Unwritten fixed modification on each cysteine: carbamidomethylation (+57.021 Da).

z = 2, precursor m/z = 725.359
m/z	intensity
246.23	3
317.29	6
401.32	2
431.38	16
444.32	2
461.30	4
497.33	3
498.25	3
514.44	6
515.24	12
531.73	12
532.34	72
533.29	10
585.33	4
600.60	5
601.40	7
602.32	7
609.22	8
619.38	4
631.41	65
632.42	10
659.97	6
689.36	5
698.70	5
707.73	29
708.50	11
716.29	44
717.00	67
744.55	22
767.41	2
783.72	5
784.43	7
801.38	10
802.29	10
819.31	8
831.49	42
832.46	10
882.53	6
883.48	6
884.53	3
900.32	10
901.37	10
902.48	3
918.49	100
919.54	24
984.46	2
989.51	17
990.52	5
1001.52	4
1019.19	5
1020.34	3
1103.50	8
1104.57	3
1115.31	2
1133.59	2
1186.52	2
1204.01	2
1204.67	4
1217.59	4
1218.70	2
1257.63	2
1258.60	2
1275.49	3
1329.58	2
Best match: MTNNASSIVTNAAR (confidence 0.99)
Modifications: none | Matched intensity: 72% | Bonds covered: 12 of 13 | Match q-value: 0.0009 | Source protein: C-phycocyanin subunit beta (cpcB, P03944) | Protein positions: 44-57 | Residues whose order the peaks leave open: V9-T10
What each peak is:
246.23	3	y2
317.29	6	y3
401.32	2	none
431.38	16	y4
444.32	2	b4-NH3
461.30	4	b4
497.33	3	none
498.25	3	none
514.44	6	none
515.24	12	b5-NH3
531.73	12	none
532.34	72	y5 or b5
533.29	10	none
585.33	4	none
600.60	5	none
601.40	7	b6-H2O
602.32	7	b6-NH3
609.22	8	y12++
619.38	4	b6
631.41	65	y6
632.42	10	y6 13C
659.97	6	y13++
689.36	5	b7-NH3
698.70	5	none
707.73	29	none
708.50	11	none
716.29	44	p-H2O++
717.00	67	none
744.55	22	y7
767.41	2	none
783.72	5	none
784.43	7	none
801.38	10	b8-H2O
802.29	10	none
819.31	8	b8
831.49	42	y8
832.46	10	y8 13C
882.53	6	none
883.48	6	none
884.53	3	none
900.32	10	b9-H2O
901.37	10	b9-NH3 or y9-NH3
902.48	3	none
918.49	100	y9
919.54	24	y9 13C
984.46	2	none
989.51	17	y10
990.52	5	y10 13C
1001.52	4	b10-H2O
1019.19	5	none
1020.34	3	none
1103.50	8	y11
1104.57	3	y11 13C
1115.31	2	none
1133.59	2	b11
1186.52	2	b12-H2O
1204.01	2	none
1204.67	4	b12
1217.59	4	y12
1218.70	2	y12 13C
1257.63	2	b13-H2O
1258.60	2	b13-NH3
1275.49	3	b13
1329.58	2	none

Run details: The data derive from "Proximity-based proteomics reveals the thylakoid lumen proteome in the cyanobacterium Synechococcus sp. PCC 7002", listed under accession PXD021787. Species in the dataset: Synechococcus sp. and Picosynechococcus sp. PCC 7002. Cleavage enzyme: trypsin. Instrument = Q Exactive HF-X. The fragment scans are low resolution (about ±0.5 m/z).